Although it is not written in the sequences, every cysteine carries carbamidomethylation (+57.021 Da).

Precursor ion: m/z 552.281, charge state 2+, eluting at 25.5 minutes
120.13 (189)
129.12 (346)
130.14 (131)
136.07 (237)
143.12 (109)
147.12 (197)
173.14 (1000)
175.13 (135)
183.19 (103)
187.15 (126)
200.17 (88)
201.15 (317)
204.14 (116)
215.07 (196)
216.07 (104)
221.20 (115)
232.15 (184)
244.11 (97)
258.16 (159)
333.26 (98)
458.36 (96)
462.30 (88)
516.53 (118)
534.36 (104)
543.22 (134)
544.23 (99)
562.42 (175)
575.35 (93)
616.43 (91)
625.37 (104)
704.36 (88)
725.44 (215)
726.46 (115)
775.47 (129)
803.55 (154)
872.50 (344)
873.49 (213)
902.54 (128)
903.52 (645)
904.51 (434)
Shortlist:
  SIGAAELEGEK, 99%
Elemental formula: C46H78N12O19 | Bonds covered: 8 of 10 | From protein: Uncharacterized protein (A0A913XQA7) | Residues: 344-354 | Species: Exaiptasia diaphana | Observed mass: 1102.547 Da
Marked peaks: 129.12 is y1-H2O; 147.12 is y1; 173.14 is a2; 183.19 is b2-H2O; 201.15 is b2; 258.16 is b3; 333.26 is y3; 462.30 is y4; 543.22 is precursor-H2O++; 575.35 is y5; 704.36 is y6; 775.47 is y7; 903.52 is y9; 904.51 is y9 M+1

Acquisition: Sample origin: Exaiptasia diaphana. Experimental condition: material: host tissue fraction (symbionts removed). The enzyme used for digestion was trypsin. Run on Orbitrap Fusion Lumos, fragmented with HCD. Expect fragment mass errors of up to 0.5 m/z.